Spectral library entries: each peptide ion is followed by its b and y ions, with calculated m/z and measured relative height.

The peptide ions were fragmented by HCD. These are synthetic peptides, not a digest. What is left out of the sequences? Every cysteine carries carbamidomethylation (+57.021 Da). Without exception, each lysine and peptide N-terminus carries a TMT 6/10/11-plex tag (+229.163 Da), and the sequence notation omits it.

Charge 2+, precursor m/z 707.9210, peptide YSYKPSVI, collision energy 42
- m=132.1019;h=2.0 <y1>
- m=231.1703;h=34.0 <y2>
- m=393.2336;h=93.0 <b1>
- m=415.2551;h=18.0 <y4>
- m=480.2656;h=100.0 <b2>
- m=500.7970;h=80.0 <b4²⁺>
- m=549.3234;h=13.0 <b5²⁺>
- m=592.8394;h=56.0 <b6²⁺>
- m=643.3289;h=69.0 <b3>
- m=772.5130;h=26.0 <y5>
- m=935.5764;h=9.0 <y6>
- m=1022.6083;h=16.0 <y7>

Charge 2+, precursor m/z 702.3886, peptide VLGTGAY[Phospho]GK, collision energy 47
- m=329.2386;h=100.0 <b1>
- m=376.2757;h=20.0 <y1>
- m=433.2972;h=30.0 <y2>
- m=442.3227;h=30.0 <b2>
- m=499.3441;h=22.0 <b3>
- m=600.3918;h=10.0 <b4>
- m=657.4133;h=16.0 <b5>
- m=676.3268;h=10.0 <y3>
- m=728.4504;h=10.0 <b6>
- m=747.3640;h=3.0 <y4>
- m=804.3854;h=6.0 <y5>
- m=905.4331;h=2.0 <y6>
- m=962.4546;h=3.0 <y7>
- m=1075.5387;h=2.0 <y8>

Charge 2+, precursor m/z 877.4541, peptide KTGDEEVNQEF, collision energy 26
- m=166.0863;h=6.0 <y1>
- m=295.1288;h=2.0 <y2>
- m=423.1874;h=5.0 <y3>
- m=495.2870;h=7.0 <b5²⁺>
- m=537.2303;h=6.0 <y4>
- m=559.8083;h=24.0 <b6²⁺>
- m=587.4281;h=6.0 <b1>
- m=609.3425;h=26.0 <b7²⁺>
- m=636.2988;h=1.0 <y5>
- m=666.3640;h=38.0 <b8²⁺>
- m=688.4758;h=2.0 <b2>
- m=730.3933;h=72.0 <b9²⁺>
- m=794.9146;h=100.0 <b10²⁺>
- m=860.5242;h=7.0 <b4>
- m=894.3840;h=1.0 <y7>
- m=989.5668;h=2.0 <b5>
- m=1118.6094;h=5.0 <b6>
- m=1217.6777;h=9.0 <b7>
- m=1331.7207;h=6.0 <b8>
- m=1459.7793;h=1.0 <b9>

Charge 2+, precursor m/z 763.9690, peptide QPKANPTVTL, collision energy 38
- m=132.1019;h=2.0 <y1>
- m=233.1496;h=10.0 <y2>
- m=332.2180;h=1.0 <y3>
- m=358.2288;h=54.0 <b1>
- m=499.3134;h=78.0 <b5²⁺>
- m=530.3184;h=5.0 <y5>
- m=547.8398;h=16.0 <b6²⁺>
- m=585.3582;h=6.0 <y9²⁺>
- m=598.3636;h=100.0 <b7²⁺>
- m=647.8978;h=35.0 <b8²⁺>
- m=698.4216;h=14.0 <b9²⁺>
- m=812.5394;h=3.0 <b3>
- m=883.5765;h=4.0 <b4>
- m=997.6195;h=10.0 <b5>
- m=1169.7091;h=10.0 <y9>
- m=1195.7200;h=2.0 <b7>

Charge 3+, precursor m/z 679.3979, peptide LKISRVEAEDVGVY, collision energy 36
- m=182.0812;h=47.0 <y1>
- m=281.1496;h=6.0 <y2>
- m=343.2543;h=4.0 <b1>
- m=407.3018;h=2.0 <b3²⁺>
- m=528.8683;h=3.0 <b5²⁺>
- m=578.4025;h=1.0 <b6²⁺>
- m=642.9238;h=9.0 <b7²⁺>
- m=678.4424;h=3.0 <b8²⁺>
- m=742.9637;h=10.0 <b9²⁺>
- m=800.4772;h=100.0 <b10²⁺>
- m=847.4697;h=2.0 <y13²⁺>
- m=850.0114;h=14.0 <b11²⁺>
- m=878.5221;h=62.0 <b12²⁺>
- m=928.0563;h=4.0 <b13²⁺>

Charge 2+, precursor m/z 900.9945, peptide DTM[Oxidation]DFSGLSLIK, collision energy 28
- m=345.1971;h=38.0 <b1>
- m=376.2757;h=100.0 <y1>
- m=446.2448;h=18.0 <b2>
- m=489.3598;h=40.0 <y2>
- m=593.2802;h=5.0 <b3>
- m=602.4438;h=22.0 <y3>
- m=689.4759;h=42.0 <y4>
- m=708.3072;h=33.0 <b4>
- m=802.5599;h=11.0 <y5>
- m=855.3756;h=9.0 <b5>
- m=859.5814;h=28.0 <y6>
- m=942.4076;h=8.0 <b6>
- m=946.6135;h=30.0 <y7>
- m=999.4291;h=11.0 <b7>
- m=1093.6819;h=63.0 <y8>
- m=1112.5132;h=13.0 <b8>
- m=1199.5452;h=12.0 <b9>
- m=1208.7089;h=15.0 <y9>
- m=1312.6293;h=11.0 <b10>
- m=1355.7443;h=3.0 <y10>
- m=1425.7133;h=14.0 <b11>
- m=1456.7919;h=6.0 <y11>

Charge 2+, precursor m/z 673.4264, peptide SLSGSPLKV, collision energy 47
- m=317.2022;h=100.0 <b1>
- m=430.2863;h=43.0 <b2>
- m=475.3441;h=36.0 <y2>
- m=517.3184;h=31.0 <b3>
- m=574.3398;h=42.0 <b4>
- m=588.4282;h=8.0 <y3>
- m=614.8869;h=3.0 <b8²⁺>
- m=661.3718;h=54.0 <b5>
- m=685.4810;h=41.0 <y4>
- m=758.4246;h=5.0 <b6>
- m=772.5130;h=7.0 <y5>
- m=829.5345;h=7.0 <y6>
- m=871.5087;h=11.0 <b7>
- m=916.5665;h=7.0 <y7>
- m=1029.6505;h=3.0 <y8>

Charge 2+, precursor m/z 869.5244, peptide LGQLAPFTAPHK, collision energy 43
- m=343.2543;h=24.0 <b1>
- m=376.2757;h=68.0 <y1>
- m=400.2757;h=33.0 <b2>
- m=513.3347;h=30.0 <y2>
- m=528.3343;h=100.0 <b3>
- m=610.3874;h=74.0 <y3>
- m=641.4184;h=59.0 <b4>
- m=681.4245;h=8.0 <y4>
- m=712.4555;h=48.0 <b5>
- m=782.4722;h=6.0 <y5>
- m=956.5767;h=4.0 <b7>
- m=1026.5934;h=6.0 <y7>
- m=1057.6244;h=5.0 <b8>
- m=1097.6305;h=2.0 <y8>
- m=1128.6615;h=2.0 <b9>

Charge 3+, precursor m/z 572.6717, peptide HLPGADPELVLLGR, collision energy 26
- m=175.1190;h=2.0 <y1>
- m=232.1404;h=10.0 <y2>
- m=240.6602;h=1.0 <b2²⁺>
- m=289.1866;h=2.0 <b3²⁺>
- m=317.6974;h=13.0 <b4²⁺>
- m=335.7342;h=1.0 <y6²⁺>
- m=345.2245;h=15.0 <y3>
- m=353.2159;h=11.0 <b5²⁺>
- m=367.2291;h=14.0 <b1>
- m=410.7294;h=100.0 <b6²⁺>
- m=448.7818;h=90.0 <y8²⁺>
- m=458.3085;h=38.0 <y4>
- m=459.2558;h=8.0 <b7²⁺>
- m=480.3132;h=54.0 <b2>
- m=506.2953;h=6.0 <y9²⁺>
- m=523.7770;h=56.0 <b8²⁺>
- m=557.3770;h=44.0 <y5>
- m=580.3191;h=34.0 <b9²⁺>
- m=618.8510;h=19.0 <y12²⁺>
- m=629.8533;h=14.0 <b10²⁺>
- m=634.3874;h=3.0 <b4>
- m=670.4610;h=34.0 <y6>
- m=675.3930;h=2.0 <y13²⁺>
- m=686.3953;h=3.0 <b11²⁺>
- m=705.4245;h=13.0 <b5>
- m=799.5036;h=14.0 <y7>
- m=820.4515;h=59.0 <b6>
- m=896.5564;h=48.0 <y8>
- m=1011.5833;h=6.0 <y9>
- m=1046.5469;h=5.0 <b8>
- m=1082.6205;h=1.0 <y10>
- m=1139.6418;h=3.0 <y11>
- m=1159.6309;h=2.0 <b9>